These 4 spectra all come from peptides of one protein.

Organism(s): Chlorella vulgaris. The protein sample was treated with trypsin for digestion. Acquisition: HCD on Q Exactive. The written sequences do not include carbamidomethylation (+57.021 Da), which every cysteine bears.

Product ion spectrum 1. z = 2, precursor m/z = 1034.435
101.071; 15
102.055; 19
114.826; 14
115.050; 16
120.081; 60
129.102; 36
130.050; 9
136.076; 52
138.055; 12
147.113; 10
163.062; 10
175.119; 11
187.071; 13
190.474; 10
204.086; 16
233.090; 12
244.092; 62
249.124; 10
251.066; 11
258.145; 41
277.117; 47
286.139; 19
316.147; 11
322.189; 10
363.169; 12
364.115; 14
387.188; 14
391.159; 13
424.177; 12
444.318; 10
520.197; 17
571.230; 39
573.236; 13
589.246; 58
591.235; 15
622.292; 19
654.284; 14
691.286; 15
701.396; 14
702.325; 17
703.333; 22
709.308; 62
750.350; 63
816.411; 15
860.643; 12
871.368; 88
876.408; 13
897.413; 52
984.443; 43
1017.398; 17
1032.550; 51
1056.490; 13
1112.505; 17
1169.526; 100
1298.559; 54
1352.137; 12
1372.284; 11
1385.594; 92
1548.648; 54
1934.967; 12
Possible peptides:
* GGEFEYSEGGASFGAGQDRF (confidence 0.99)
Peak labels: 322.189 [y2] | 622.292 [y5] | 750.350 [y7] | 897.413 [y8] | 984.443 [y9] | 1112.505 [y11] | 1169.526 [y12] | 1298.559 [y13] | 1385.594 [y14] | 1548.648 [y15] | 115.050 [b2] | 244.092 [b3] | 391.159 [b4] | 520.197 [b5] | 187.071 [int GE] | 277.117 [int EF] | 101.071 [imm(Q)] | 102.055 [imm(E)] | 120.081 [imm(F)] | 136.076 [imm(Y)]

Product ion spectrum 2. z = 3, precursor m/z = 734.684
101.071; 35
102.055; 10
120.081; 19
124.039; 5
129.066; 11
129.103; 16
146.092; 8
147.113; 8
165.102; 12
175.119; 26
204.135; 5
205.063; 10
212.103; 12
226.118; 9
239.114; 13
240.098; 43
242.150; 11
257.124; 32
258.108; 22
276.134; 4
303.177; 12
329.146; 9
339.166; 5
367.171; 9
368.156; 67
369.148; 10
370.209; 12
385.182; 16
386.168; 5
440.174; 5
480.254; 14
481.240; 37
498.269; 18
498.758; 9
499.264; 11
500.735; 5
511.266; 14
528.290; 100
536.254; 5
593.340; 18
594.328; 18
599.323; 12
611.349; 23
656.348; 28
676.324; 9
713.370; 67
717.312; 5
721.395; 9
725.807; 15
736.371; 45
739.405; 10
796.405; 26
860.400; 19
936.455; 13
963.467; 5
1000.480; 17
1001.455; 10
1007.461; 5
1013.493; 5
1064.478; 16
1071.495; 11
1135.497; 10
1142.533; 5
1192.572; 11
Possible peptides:
* QQQLLQQEAAGM[Oxidation]M[Oxidation]GGAPQQR (confidence 0.99)
Peak labels: 175.119 [y1] | 303.177 [y2] | 528.290 [y4] | 599.323 [y5] | 656.348 [y6] | 713.370 [y7] | 860.400 [y8] | 1135.497 [y11] | 257.124 [b2] | 385.182 [b3] | 498.269 [b4] | 611.349 [b5] | 739.405 [b6] | 511.266 [y4-NH3] | 796.405 [y8-CH4SO] | 1071.495 [y11-CH4SO] | 1142.533 [y12-CH4SO] | 239.114 [b2-H2O] | 240.098 [b2-NH3] | 367.171 [b3-H2O] | 368.156 [b3-NH3] | 480.254 [b4-H2O] | 481.240 [b4-NH3] | 593.340 [b5-H2O] | 594.328 [b5-NH3] | 721.395 [b6-H2O] | 101.071 [a1] | 129.066 [int AG] | 205.063 [int GM[Oxidation]] | 226.118 [int PQ] | 242.150 [int QL] | 258.108 [int QE] | 329.146 [int QEA] | 370.209 [int QQL] | 386.168 [int QQE] | 102.055 [imm(E)]

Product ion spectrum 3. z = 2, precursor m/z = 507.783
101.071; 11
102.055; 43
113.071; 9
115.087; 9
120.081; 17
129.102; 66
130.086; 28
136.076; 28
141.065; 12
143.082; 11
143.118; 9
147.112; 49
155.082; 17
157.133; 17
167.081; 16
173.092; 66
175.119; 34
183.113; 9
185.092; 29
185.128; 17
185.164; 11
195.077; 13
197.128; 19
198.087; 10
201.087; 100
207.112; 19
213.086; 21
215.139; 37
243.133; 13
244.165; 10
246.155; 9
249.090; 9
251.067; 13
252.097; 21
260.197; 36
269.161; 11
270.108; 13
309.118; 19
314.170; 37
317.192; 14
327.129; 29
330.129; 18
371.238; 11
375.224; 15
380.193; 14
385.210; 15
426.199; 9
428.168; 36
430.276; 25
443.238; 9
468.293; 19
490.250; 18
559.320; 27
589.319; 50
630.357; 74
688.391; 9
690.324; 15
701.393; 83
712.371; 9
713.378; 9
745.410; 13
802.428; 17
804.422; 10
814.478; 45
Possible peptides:
* AELAAELAAR (confidence 0.99)
Peak labels: 175.119 [y1] | 246.155 [y2] | 317.192 [y3] | 430.276 [y4] | 559.320 [y5] | 630.357 [y6] | 701.393 [y7] | 814.478 [y8] | 201.087 [b2] | 314.170 [b3] | 385.210 [b4] | 173.092 [a2] | 102.055 [imm(E)]

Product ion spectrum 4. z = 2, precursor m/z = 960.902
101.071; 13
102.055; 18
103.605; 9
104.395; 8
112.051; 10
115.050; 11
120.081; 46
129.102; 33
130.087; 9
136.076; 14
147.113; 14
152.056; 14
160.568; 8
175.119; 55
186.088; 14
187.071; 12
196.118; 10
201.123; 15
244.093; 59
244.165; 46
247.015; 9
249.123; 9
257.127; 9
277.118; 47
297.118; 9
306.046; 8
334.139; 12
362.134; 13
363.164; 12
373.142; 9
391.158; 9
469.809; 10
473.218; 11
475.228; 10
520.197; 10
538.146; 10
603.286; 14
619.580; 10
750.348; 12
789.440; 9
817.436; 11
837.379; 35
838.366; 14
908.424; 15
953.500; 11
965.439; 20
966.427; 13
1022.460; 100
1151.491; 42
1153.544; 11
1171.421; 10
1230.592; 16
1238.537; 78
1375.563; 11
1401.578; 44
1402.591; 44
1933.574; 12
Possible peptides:
* GGEFEYSEGGASFGAGQDR (confidence 0.99)
Peak labels: 175.119 [y1] | 475.228 [y4] | 603.286 [y6] | 750.348 [y7] | 837.379 [y8] | 908.424 [y9] | 965.439 [y10] | 1022.460 [y11] | 1151.491 [y12] | 1238.537 [y13] | 1401.578 [y14] | 115.050 [b2] | 244.093 [b3] | 391.158 [b4] | 520.197 [b5] | 1375.563 [b14] | 363.164 [a4] | 186.088 [int GQ] | 187.071 [int GE] | 249.123 [int EF-CO] | 277.118 [int EF] | 334.139 [int GEF] | 101.071 [imm(Q)] | 102.055 [imm(E)] | 120.081 [imm(F)] | 136.076 [imm(Y)] | 1402.591 [y14 iso1]

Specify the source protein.
Uncharacterized protein (D9Q98_006048, A0A9D4TWV1).

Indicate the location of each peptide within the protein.
AELAAELAAR (112-121), QQQLLQQEAAGMMGGAPQQR (153-172), GGEFEYSEGGASFGAGQDR (361-379), GGEFEYSEGGASFGAGQDRF (361-380).

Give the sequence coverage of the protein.
The peptides cover 50 of the 380 residues, i.e. 13%.